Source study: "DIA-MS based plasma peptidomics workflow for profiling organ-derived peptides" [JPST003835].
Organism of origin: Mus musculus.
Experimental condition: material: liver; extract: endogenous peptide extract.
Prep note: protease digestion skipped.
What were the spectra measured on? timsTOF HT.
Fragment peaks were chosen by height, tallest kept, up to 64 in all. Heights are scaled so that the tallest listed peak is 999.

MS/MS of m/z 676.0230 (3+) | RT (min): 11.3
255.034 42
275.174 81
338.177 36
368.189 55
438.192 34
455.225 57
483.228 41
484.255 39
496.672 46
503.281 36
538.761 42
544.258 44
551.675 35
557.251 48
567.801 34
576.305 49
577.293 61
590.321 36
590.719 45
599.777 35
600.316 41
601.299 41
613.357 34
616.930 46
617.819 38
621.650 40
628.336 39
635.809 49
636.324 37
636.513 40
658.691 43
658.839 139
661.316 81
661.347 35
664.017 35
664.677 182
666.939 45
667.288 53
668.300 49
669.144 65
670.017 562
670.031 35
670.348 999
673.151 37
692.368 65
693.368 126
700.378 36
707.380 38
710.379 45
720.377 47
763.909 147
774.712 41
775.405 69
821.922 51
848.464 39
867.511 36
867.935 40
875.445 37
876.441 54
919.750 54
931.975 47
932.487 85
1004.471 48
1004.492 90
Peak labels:
mz,ion
275.174,y2
368.189,b3-H2O
483.228,b4-NH3
503.281,b9-NH3(2+)
567.801,b10-NH3(2+)
576.305,b10(2+)
590.321,y15(3+)
601.299,y10-H2O(2+)
617.819,b11-H2O(2+)
658.839,y11(2+)
661.316,y5
670.017,parent-H2O(3+)
670.348,parent-NH3(3+)
692.368,b6-H2O
693.368,b6-NH3
710.379,b6
763.909,y13(2+)
867.935,b15-NH3(2+)
875.445,y7
876.441,b15(2+)
931.975,b16-NH3(2+)
1004.492,y8
Best hit: QEKNPLPSKETIEQEKQ
Probability: 0.90
Formula: C86H144N24O32 | Calculated monoisotopic mass: 2025.0378 Da | Intensity explained: 59% | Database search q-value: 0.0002 | Protein's organism: Mus musculus